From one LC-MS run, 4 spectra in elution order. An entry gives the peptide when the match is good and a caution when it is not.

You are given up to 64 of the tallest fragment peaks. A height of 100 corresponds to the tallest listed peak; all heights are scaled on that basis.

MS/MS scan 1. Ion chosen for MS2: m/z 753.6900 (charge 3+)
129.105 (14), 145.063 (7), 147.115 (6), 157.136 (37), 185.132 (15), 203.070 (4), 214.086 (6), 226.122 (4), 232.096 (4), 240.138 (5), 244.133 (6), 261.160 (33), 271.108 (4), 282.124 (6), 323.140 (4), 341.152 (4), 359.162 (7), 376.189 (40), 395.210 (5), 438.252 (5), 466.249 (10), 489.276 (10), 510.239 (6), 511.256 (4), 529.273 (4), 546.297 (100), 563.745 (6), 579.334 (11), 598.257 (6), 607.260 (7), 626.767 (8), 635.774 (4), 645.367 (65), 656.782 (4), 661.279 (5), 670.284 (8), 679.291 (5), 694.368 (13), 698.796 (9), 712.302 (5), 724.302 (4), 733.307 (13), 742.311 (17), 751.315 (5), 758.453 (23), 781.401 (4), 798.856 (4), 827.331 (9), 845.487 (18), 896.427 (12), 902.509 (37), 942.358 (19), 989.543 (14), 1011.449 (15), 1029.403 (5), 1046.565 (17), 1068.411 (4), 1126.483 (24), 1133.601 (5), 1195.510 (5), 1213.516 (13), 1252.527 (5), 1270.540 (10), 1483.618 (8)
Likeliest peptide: AISGHLDSDDDSGSGSLVGIDNK
Probability correct: 0.99
Theoretical neutral mass: 2258.0299 Da
Explained intensity: 87%
Cleavages seen: 19 of 22
Annotation: 129.105 [y1-H2O+], 145.063 [internal-SG], 147.115 [y1+], 157.136 [a2+], 185.132 [b2+], 203.070 [internal-DS], 214.086 [internal-SGS-H2O], 232.096 [internal-SGS], 244.133 [y2-NH3+], 261.160 [y2+], 282.124 [internal-SGH], 359.162 [y3-NH3+], 376.189 [y3+], 395.210 [internal-ISGH], 438.252 [a5+], 466.249 [b5+], 489.276 [y4+], 529.273 [y5-NH3+], 546.297 [y5+], 563.745 [b11++], 579.334 [b6+], 598.257 [b12-H2O++], 607.260 [b12++], 626.767 [b13-H2O++], 635.774 [b13++], 645.367 [y6+], 670.284 [b14-H2O++], 679.291 [b14++], 694.368 [b7+], 698.796 [b15-H2O++], 742.311 [b16-H2O++], 751.315 [b16++], 758.453 [y7+], 781.401 [b8+], 798.856 [b17-H2O++], 845.487 [y8+], 896.427 [b9+], 902.509 [y9+], 989.543 [y10+], 1011.449 [b10+], 1046.565 [y11+], 1126.483 [b11+], 1133.601 [y12+], 1195.510 [b12-H2O+], 1213.516 [b12+], 1252.527 [b13-H2O+], 1270.540 [b13+], 1483.618 [b16-H2O+]

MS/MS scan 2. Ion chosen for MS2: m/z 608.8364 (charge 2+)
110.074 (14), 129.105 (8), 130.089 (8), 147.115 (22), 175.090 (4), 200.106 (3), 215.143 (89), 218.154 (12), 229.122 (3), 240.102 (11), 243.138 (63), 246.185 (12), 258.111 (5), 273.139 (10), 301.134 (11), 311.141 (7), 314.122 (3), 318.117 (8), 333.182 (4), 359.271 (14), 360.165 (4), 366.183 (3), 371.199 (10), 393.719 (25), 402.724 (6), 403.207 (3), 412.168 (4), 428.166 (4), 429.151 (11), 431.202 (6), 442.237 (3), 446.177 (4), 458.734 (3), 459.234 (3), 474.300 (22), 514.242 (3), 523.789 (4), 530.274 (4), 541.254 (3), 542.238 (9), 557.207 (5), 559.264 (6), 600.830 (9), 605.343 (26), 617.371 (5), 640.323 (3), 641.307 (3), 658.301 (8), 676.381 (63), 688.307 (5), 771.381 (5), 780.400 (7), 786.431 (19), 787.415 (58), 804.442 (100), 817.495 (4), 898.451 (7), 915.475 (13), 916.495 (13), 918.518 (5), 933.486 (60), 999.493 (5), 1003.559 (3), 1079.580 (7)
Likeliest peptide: K(ac)IEQAMDLVK
Probability correct: 0.55
Close rivals: (ac)-KIEQAMDLVK (0.40)
Localization is not certain.
Annotation (best match): 129.105 [y1-H2O+], 130.089 [y1-NH3+], 147.115 [y1+], 200.106 [internal-QA], 215.143 [internal-IE-CO], 229.122 [internal-DL], 240.102 [internal-EQ-H2O], 243.138 [internal-IE], 246.185 [y2+], 258.111 [internal-EQ], 318.117 [internal-AMD], 359.271 [y3+], 360.165 [internal-MDL], 371.199 [internal-IEQ], 393.719 [y7-H2O++], 402.724 [y7++], 431.202 [internal-AMDL], 442.237 [internal-IEQA], 446.177 [internal-QAMD], 458.734 [y8-NH3++], 459.234 [internal-MDLV], 474.300 [y4+], 523.789 [y9++], 605.343 [y5+], 676.381 [y6+], 786.431 [y7-H2O+], 787.415 [y7-NH3+], 804.442 [y7+], 915.475 [y8-H2O+], 933.486 [y8+]

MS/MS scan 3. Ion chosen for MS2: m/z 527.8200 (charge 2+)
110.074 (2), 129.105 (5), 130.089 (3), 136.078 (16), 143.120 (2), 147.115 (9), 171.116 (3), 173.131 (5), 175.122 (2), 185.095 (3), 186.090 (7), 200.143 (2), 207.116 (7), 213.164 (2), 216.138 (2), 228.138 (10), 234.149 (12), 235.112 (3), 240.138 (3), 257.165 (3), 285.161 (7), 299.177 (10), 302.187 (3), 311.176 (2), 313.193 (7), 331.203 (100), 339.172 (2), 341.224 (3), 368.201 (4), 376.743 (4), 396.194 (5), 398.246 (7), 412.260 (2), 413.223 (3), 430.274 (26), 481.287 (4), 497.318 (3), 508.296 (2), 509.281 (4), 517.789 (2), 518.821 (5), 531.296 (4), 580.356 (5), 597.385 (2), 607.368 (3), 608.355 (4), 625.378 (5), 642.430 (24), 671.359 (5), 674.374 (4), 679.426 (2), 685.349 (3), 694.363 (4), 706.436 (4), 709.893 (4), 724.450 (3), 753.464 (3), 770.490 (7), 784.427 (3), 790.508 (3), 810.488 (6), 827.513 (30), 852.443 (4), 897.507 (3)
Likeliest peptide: GGLGQLVVPSK
Probability correct: 0.99
Theoretical neutral mass: 1053.6182 Da
Explained intensity: 77%
Cleavages seen: 7 of 10
Annotation: 129.105 [y1-H2O+], 130.089 [y1-NH3+], 143.120 [internal-GL-CO], 147.115 [y1+], 171.116 [internal-GL], 185.095 [internal-PS], 186.090 [internal-GQ], 200.143 [a3+], 213.164 [internal-LV], 216.138 [y2-H2O+], 228.138 [b3+], 234.149 [y2+], 257.165 [a4+], 285.161 [b4+], 299.177 [internal-LGQ], 313.193 [y3-H2O+], 331.203 [y3+], 341.224 [internal-QLV], 376.743 [y7-H2O++], 396.194 [b5-NH3+], 398.246 [internal-GQLV], 412.260 [y4-H2O+], 413.223 [b5+], 430.274 [y4+], 508.296 [b6-H2O+], 509.281 [b6-NH3+], 518.821 [parent-H2O++], 597.385 [a7+], 607.368 [b7-H2O+], 608.355 [b7-NH3+], 625.378 [b7+], 642.430 [y6+], 706.436 [b8-H2O+], 724.450 [b8+], 753.464 [y7-NH3+], 770.490 [y7+], 810.488 [y8-NH3+], 827.513 [y8+]

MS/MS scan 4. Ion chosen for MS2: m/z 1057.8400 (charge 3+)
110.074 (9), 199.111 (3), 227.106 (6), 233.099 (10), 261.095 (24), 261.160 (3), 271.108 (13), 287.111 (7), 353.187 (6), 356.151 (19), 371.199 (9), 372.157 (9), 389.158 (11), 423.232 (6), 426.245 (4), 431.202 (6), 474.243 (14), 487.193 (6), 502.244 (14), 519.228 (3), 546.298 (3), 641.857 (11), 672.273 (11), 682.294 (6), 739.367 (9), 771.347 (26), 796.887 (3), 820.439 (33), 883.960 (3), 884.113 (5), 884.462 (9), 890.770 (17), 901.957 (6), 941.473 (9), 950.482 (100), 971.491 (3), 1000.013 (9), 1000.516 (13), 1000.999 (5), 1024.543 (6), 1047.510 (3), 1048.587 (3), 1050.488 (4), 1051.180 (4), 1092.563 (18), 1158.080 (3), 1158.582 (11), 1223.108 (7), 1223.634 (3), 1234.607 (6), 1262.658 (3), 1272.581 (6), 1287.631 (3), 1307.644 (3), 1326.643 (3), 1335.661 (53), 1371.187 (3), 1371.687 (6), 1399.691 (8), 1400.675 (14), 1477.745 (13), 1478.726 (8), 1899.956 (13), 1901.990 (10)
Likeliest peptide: MELGAPEEMGQVPPLDSRPSSPALYFTHD
Probability correct: 0.90
Theoretical neutral mass: 3170.4689 Da
Explained intensity: 61%
Cleavages seen: 15 of 28
Annotation: 110.074 [Imm-H], 233.099 [a2+], 261.095 [b2+], 271.108 [y2+], 356.151 [internal-PEE], 371.199 [internal-ELGA], 372.157 [y3+], 423.232 [internal-PPLD], 431.202 [b4+], 474.243 [a5+], 487.193 [internal-PEEM], 502.244 [b5+], 519.228 [y4+], 672.273 [internal-PEEMGQ], 682.294 [y5+], 739.367 [y13++], 796.887 [y14++], 901.957 [y16++], 941.473 [y17-H2O++], 950.482 [y17++], 1000.013 [y18++], 1000.516 [y18++ 13C], 1092.563 [y20++], 1158.080 [y21++], 1272.581 [b12+], 1326.643 [y24-H2O++], 1335.661 [y24++], 1399.691 [y26++], 1899.956 [y17+]

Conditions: Species sampled: Homo sapiens. Fragment ions were generated by HCD.